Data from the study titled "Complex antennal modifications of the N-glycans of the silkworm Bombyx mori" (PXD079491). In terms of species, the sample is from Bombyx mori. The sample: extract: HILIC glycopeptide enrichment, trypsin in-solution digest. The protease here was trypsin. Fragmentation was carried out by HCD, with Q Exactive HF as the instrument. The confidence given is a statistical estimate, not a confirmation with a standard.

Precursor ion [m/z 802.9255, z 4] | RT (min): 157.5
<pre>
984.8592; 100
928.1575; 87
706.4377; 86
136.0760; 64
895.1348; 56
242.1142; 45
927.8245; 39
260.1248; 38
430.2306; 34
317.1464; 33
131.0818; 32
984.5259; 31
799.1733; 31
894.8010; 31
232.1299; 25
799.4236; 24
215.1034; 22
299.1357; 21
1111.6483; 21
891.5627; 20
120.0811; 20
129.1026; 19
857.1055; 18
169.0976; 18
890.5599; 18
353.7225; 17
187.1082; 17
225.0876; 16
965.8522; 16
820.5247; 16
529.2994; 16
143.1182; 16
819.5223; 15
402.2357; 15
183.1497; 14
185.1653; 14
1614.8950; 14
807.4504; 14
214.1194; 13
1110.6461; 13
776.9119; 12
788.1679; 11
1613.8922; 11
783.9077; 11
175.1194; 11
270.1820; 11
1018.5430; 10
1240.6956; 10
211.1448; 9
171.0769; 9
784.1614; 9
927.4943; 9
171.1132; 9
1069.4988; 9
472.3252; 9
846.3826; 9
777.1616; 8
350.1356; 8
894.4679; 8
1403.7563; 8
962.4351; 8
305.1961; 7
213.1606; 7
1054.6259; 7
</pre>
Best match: (cam)-TTGIVLDSGDGVSHTVPIYEGYALPHAILR, weak, 40%
Marked peaks: 131.0818 a1+ | 136.0760 imm. Y | 175.1194 y1+ | 232.1299 a2+ | 242.1142 b2-H2O+ | 260.1248 b2+ | 270.1820 internal-GIV | 299.1357 b3-H2O+ | 305.1961 y5++ | 317.1464 b3+ | 350.1356 internal-YEG | 353.7225 y6++ | 402.2357 a4+ | 430.2306 b4+ | 472.3252 y4+ | 529.2994 b5+ | 706.4377 y6+ | 819.5223 y7+ | 890.5599 y8+ | 1110.6461 y10+